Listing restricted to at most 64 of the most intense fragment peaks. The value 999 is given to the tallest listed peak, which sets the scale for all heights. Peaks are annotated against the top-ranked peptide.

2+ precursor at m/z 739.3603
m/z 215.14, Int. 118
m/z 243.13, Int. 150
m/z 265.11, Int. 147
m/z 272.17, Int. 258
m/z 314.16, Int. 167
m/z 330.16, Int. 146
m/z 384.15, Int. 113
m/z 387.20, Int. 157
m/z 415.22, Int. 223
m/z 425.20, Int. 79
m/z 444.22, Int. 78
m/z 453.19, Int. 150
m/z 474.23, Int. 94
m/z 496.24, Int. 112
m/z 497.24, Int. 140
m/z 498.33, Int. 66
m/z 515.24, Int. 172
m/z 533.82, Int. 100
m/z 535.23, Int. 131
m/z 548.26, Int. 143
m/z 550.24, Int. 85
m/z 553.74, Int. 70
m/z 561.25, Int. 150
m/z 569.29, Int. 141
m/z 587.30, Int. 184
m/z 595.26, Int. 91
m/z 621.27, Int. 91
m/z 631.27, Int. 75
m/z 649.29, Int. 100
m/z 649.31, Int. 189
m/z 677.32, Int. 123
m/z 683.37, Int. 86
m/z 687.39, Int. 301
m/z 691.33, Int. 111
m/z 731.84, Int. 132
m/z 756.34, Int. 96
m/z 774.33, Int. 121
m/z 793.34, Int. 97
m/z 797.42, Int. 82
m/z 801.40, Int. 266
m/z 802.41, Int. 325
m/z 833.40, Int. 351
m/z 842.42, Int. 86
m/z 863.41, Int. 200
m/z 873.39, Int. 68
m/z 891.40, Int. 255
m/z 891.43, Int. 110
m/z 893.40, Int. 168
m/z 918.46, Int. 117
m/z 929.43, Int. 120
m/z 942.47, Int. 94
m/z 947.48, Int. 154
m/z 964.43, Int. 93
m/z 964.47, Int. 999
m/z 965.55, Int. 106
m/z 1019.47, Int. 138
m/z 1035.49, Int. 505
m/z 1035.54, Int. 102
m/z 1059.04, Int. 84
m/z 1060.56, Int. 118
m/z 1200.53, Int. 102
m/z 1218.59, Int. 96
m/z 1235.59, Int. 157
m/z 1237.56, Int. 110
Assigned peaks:
y2 272.17
y3 387.20
y4 474.23
y5 587.30
y7 801.40
y8 964.47
y9 1035.49
y11 1235.59
b2 243.13
b6 677.32
b8 891.40
y5-H2O 569.29
b4-H2O 425.20
b5-H2O 496.24
b7-H2O 774.33
b8-H2O 873.39
a2 215.14
a8 863.41
internal DVLS 415.22
Sequence: EIAEAYDVLSDPR
Confidence: 99%
Molecular formula: C64H100N16O24 | Mass error: -2.4 ppm | Source protein: DnaJ homolog subfamily B member 1 (Dnajb1, Q9QYJ3) | Neutral mass: 1476.706 Da | Residues the ladder does not order: E1-I2, A3-E4, D7-V8, P12-R13

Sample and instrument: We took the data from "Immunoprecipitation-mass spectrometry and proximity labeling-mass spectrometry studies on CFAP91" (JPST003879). The biological source of the sample is Mus musculus. Sample details: method: nanoLC-MS/MS, timsTOF Pro. The protease here was trypsin.